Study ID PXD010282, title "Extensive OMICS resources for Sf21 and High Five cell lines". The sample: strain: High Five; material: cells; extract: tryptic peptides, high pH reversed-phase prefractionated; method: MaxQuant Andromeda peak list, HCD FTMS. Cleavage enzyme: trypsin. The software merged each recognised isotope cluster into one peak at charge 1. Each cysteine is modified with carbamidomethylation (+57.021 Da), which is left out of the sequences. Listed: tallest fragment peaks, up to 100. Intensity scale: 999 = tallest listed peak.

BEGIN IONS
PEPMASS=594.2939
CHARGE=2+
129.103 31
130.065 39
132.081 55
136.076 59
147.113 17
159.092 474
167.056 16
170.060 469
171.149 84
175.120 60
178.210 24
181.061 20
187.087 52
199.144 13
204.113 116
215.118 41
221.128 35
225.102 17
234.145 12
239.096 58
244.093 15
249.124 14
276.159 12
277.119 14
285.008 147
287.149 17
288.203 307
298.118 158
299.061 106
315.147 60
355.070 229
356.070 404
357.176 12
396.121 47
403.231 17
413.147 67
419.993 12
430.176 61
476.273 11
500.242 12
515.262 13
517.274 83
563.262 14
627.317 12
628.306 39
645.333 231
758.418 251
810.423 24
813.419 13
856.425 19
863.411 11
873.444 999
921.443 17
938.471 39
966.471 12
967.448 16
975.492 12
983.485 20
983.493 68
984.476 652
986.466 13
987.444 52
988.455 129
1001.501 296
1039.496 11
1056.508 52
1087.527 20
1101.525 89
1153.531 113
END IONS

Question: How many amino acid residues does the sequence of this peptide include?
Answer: 9 amino acid residues.

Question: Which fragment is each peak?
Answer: y1 +R at 175.120 | y2 +L at 288.203 | y3 +D at 403.231 | y4 +N at 517.274 | y5 +Q at 645.333 | y6 +I at 758.418 | y7 +D at 873.444 | y8 +Q at 1001.501 | b2 +WQ at 315.147 | b3 +D at 430.176 | y4-NH3 at 500.242 | y5-H2O at 627.317 | y5-NH3 at 628.306 | y7-NH3 at 856.425 | y8-H2O at 983.493 | y8-NH3 at 984.476 | b2-NH3 at 298.118 | b3-NH3 at 413.147 | a2 at 287.149 | int. QD at 244.093 | int. QDI at 357.176 | immonium W at 159.092

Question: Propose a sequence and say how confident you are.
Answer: WQDIQNDLR (confidence 0.99)

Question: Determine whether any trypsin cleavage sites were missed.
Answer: No site was missed.